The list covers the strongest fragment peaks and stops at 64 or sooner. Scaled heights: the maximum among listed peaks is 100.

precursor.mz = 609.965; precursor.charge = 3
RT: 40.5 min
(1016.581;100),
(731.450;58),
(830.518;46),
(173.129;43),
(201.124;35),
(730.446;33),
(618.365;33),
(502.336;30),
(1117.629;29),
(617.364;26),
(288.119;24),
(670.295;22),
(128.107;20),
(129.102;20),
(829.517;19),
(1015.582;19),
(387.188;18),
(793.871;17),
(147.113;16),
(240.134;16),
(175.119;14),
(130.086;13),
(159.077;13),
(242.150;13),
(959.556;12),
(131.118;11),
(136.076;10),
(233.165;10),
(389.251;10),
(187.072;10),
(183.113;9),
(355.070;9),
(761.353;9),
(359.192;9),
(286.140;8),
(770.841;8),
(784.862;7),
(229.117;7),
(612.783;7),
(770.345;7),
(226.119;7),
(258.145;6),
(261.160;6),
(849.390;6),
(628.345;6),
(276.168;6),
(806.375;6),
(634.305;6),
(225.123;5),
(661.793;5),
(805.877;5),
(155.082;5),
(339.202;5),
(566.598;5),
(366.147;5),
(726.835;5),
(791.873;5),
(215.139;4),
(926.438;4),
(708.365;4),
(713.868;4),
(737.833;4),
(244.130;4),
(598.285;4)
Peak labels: y1-18 129.102, y1-17 130.086, y1 147.113, y2-17 201.124, b2-17 225.123, b2 242.150, y4-17 359.192, y14-18(2+) 784.862, y14(2+) 793.871, y15-17(2+) 849.390
Match: LQLEAQFLQDDISAAK and a calcium ion in place of two protons (+37.947 Da), position not fixed by the fragments
ID confidence: low, 40%
Competing matches: none of these (low, 60%)
Neutral mass: 1826.873 Da

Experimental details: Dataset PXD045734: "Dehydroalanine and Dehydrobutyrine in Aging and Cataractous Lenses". Taxon: Homo sapiens. The study quantifies dehydroalanine and dehydrobutyrine modifications on human lens proteins as a function of donor age and age-related nuclear cataract. Lenses from donors of different age groups, with or without cataract, were dissected into regions and fractionated by solubility before label-free proteomics. The sample: material: lens fiber cells; extract: urea-insoluble fraction. Cleaved with trypsin. Setup: Q Exactive, HCD.